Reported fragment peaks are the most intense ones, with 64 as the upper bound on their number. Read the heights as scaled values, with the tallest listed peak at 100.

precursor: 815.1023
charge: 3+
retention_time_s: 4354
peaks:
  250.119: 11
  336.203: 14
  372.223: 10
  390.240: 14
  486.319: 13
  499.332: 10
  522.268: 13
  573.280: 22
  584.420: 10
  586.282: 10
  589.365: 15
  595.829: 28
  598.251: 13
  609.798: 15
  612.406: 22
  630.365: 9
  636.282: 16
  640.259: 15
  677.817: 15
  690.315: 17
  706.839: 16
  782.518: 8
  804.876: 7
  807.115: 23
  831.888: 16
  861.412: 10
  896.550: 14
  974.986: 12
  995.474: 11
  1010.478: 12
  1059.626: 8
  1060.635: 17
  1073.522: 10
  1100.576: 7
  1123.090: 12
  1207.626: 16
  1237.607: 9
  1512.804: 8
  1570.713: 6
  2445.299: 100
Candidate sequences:
  KAVSLIGINYFNYDQVIDKDK (prob. 90%)
Chemical formula: C112H175N27O34
Precursor mass error: +2.3 ppm
Intensity explained: 17%
Backbone bonds with an ion: 7 of 20
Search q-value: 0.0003
Source protein: Outer membrane receptor for ferrienterochelin and colicins (SAMN05444388_108106, A0A1M5RDD6)
Protein's organism: Flavobacterium johnsoniae
Order not shown by the fragments: K1-L5, G7-I8, N12-D18, K19-K21
Peak labels: [(372.223, "y3-H2O"), (390.240, "y3"), (499.332, "b5"), (584.420, "a6"), (612.406, "b6"), (782.518, "b8"), (896.550, "b9"), (1059.626, "b10"), (1237.607, "y10")]

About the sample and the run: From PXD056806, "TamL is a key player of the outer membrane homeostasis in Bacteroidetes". The specimen is from Flavobacterium johnsoniae. Conditions of this sample: medium: CYE medium. The digesting enzyme was trypsin. MS used: timsTOF Pro.